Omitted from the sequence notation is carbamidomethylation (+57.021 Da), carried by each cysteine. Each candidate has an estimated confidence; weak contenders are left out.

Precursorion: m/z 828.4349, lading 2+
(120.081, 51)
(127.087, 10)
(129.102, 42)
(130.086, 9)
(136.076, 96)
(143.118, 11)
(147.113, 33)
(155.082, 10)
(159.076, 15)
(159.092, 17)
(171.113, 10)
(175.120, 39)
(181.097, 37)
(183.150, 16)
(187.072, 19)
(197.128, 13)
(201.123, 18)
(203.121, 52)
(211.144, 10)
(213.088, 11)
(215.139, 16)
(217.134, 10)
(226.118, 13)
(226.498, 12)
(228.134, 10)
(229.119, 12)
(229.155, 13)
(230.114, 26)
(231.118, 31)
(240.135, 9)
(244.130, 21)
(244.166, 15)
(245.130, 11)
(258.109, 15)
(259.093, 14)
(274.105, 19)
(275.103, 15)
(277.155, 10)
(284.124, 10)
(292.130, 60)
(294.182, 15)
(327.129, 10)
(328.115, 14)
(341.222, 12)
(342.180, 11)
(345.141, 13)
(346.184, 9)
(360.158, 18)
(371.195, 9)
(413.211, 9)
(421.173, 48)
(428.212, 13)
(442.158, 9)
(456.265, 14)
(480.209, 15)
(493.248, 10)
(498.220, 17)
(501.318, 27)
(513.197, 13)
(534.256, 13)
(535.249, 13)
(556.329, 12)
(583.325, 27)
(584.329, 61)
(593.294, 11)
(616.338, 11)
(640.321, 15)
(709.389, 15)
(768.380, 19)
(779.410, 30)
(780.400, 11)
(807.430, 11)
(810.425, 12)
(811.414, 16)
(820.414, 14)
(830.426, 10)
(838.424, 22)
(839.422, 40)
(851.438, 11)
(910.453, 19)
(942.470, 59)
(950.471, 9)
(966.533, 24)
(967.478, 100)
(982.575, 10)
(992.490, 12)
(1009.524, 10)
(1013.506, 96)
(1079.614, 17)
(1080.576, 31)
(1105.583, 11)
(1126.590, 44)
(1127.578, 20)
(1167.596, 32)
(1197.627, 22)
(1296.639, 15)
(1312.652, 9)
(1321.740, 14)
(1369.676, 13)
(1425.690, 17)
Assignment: YQEIIK(carb)ETSNFIK (moderate)
Observed mass: 1654.855 Da
Labelled peaks: 120.081 is imm(F); 129.102 is y1-H2O; 130.086 is y1-NH3; 136.076 is imm(Y); 147.113 is y1; 275.103 is b2-NH3; 292.130 is b2; 421.173 is b3; 534.256 is b4; 709.389 is y6; 820.414 is y7-H2O; 838.424 is y7; 1009.524 is y8; 1105.583 is y9-NH3

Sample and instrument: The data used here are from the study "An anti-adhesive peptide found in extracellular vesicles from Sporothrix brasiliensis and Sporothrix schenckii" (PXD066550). Sample species: Sporothrix sp. EVs lyophilized, bead-lysed in 8 M urea, reduced (DTT), alkylated (iodoacetamide), trypsin-digested, stage-tip desalted; nanoLC C18 90-min gradient on Orbitrap Exploris 480, DDA with HCD. Proteolysis: trypsin. Measured on Orbitrap Exploris 480 (HCD).